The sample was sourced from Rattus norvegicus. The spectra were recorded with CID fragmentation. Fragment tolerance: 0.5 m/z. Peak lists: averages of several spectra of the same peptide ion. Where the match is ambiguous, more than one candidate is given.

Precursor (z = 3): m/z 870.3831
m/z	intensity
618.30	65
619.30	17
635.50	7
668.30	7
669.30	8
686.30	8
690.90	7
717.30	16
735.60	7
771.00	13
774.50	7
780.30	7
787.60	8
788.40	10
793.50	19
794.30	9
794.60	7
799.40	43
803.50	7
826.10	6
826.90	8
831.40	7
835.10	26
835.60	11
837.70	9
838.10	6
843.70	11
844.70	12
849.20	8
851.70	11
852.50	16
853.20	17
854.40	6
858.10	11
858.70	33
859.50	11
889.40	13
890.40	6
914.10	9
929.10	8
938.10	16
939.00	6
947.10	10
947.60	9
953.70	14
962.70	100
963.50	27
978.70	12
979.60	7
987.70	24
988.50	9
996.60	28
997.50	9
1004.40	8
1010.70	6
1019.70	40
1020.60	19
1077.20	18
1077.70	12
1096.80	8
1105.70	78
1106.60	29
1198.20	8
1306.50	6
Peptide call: VDGQGDNPGTQAAEHGADTAVPSDGDK
Confidence in the match: confident
PTMs: none | Calculated monoisotopic mass: 2608.1273 Da | Bonds covered: 15 of 26 | Source protein: Heat shock 70 kDa protein 4 (Hspa4, O88600) | Protein positions: 806-832
Fragment annotation: 618.30: y6; 619.30: y6 isotope; 635.50: y13²⁺; 668.30: b7-H2O; 669.30: b7-NH3; 686.30: b7; 690.90: y14-H2O²⁺; 717.30: y7; 735.60: y15²⁺; 771.00: y16²⁺; 788.40: y8; 799.40: y25³⁺; 803.50: b17²⁺; 835.10: y17²⁺; 889.40: y9; 890.40: y9 isotope; 914.10: y19²⁺; 938.10: b20-H2O²⁺; 947.10: b20²⁺; 962.70: y20²⁺; 996.60: b21²⁺; 1004.40: y10; 1019.70: y21²⁺; 1077.20: y22²⁺; 1105.70: y23²⁺; 1198.20: y25²⁺